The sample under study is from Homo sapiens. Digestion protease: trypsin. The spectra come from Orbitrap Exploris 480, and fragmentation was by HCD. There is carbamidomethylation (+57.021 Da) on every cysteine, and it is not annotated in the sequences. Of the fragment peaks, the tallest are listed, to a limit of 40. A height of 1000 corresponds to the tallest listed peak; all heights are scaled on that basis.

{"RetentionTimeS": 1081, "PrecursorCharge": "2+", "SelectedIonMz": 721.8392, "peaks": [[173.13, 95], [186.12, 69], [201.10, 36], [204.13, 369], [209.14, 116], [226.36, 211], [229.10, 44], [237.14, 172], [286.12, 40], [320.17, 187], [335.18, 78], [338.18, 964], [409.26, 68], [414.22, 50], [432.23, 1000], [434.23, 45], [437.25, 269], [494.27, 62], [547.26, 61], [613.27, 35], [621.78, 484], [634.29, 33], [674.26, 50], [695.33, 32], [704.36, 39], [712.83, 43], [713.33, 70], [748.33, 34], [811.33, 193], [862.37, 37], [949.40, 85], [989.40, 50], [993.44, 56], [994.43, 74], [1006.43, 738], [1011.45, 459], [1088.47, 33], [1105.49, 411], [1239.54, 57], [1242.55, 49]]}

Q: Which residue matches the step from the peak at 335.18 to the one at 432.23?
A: The peaks are 97.05 apart, matching proline (P) with residue mass 97.05.

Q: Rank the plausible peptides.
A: {"SLHVGSNNSDPMGK": "99%"}

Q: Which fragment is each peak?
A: 204.13: y2, 335.18: y3, 432.23: y4, 547.26: y5, 634.29: y6, 748.33: y7, 862.37: y8, 949.40: y9, 1006.43: y10, 1105.49: y11, 1242.55: y12, 621.78: y12^2+, 338.18: b3, 437.25: b4, 494.27: b5, 1011.45: b10, 1239.54: b12, 186.12: y2-18, 414.22: y4-18, 989.40: y10-17, 1088.47: y11-17, 320.17: b3-18, 993.44: b10-18, 994.43: b10-17, 173.13: a2, 409.26: a4, 712.83: prec-18^2+, 713.33: prec-17^2+, 201.10: internal PM-28, 209.14: internal HV-28, 229.10: internal PM, 237.14: internal HV, 286.12: internal PMG

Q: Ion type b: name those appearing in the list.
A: b3, b4, b5, b10 and b12.